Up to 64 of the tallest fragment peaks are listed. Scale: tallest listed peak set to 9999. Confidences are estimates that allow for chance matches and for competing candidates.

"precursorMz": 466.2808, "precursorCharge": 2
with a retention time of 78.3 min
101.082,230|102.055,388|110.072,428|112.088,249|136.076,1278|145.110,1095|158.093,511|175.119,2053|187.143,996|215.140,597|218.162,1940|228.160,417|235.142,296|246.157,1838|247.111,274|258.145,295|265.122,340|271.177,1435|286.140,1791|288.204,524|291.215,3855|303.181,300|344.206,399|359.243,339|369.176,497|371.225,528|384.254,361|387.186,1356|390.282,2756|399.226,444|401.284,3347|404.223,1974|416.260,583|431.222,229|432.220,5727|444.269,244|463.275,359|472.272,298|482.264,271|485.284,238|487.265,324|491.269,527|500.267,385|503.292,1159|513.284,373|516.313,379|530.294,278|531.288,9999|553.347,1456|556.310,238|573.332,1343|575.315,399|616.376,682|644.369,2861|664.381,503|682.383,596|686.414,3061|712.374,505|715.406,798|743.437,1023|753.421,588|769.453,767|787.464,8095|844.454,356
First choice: (itraq4)-TLGDILR
Probability: 99%
Modifications: an iTRAQ 4-plex tag on the N-terminus
Molecular formula: C38[13C]3H74N11[15N]O12
Monoisotopic mass: 930.5620 Da
Precursor mass error: -16.1 ppm
Share of listed intensity explained: 47%
Bonds covered: 6 of 6
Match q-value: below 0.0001
Protein's organism: Acidithiobacillus ferrooxidans
Precursor neutral mass: 930.547 Da
Order not shown by the fragments: none
Explained peaks: [(112.088, "R-17 immonium"), (145.110, "whole tag"), (158.093, "y1-17"), (175.119, "y1"), (218.162, "a1"), (246.157, "b1"), (271.177, "y2-17"), (286.140, "internal-LGD"), (288.204, "y2"), (359.243, "b2"), (384.254, "y3-17"), (399.226, "internal-LGDI"), (401.284, "y3"), (416.260, "b3"), (503.292, "a4"), (513.284, "b4-18"), (516.313, "y4"), (531.288, "b4"), (556.310, "y5-17"), (573.332, "y5"), (616.376, "a5"), (644.369, "b5"), (686.414, "y6")]

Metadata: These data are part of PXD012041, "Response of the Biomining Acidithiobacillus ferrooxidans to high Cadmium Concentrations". The material is from Acidithiobacillus ferrooxidans ATCC 53993. Sample details: strain: ATCC 53993; material: cells; itraq mix: control (114), adapted to 100 mM CdSO4 (115), 60 min shock in 75 mM CdSO4 (116). Digestion of the proteins employed trypsin. Mass spectrometer: TripleTOF 5600.